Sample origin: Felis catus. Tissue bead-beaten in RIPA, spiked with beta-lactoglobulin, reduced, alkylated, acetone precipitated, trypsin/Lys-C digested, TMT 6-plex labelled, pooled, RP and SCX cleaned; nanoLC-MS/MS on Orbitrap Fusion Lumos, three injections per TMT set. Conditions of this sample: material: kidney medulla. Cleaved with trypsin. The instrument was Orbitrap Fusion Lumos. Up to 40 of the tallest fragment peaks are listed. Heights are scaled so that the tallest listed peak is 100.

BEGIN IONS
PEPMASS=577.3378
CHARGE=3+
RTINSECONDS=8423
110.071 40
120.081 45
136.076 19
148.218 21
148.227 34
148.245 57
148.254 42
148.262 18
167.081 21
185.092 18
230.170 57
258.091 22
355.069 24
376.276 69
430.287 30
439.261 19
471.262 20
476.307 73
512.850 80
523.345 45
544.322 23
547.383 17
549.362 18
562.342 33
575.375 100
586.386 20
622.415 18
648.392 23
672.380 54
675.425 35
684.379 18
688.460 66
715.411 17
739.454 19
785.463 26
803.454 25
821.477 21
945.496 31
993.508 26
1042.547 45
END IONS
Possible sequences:
* [+229.1629]-VFVLPC[+57.0215]IQQIQR | confident
PTMs: a TMT 6/10/11-plex tag on the N-terminus and carbamidomethylation on C6 | Molecular formula: C76[13C]4H133N20[15N]O19S | Calculated mass: 1728.9912 Da | Precursor error: +0.2 ppm | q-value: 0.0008 | Taxon: Felis catus | Order not shown by the fragments: V1-F2, Q9-R12
Annotation: immonium F = 120.081, intact tag = 230.170, b2 = 476.307, y4 = 544.322, a3 = 547.383, b3 = 575.375, y5 = 672.380, b4 = 688.460, y6 = 785.463, y7 = 945.496, y8 = 1042.547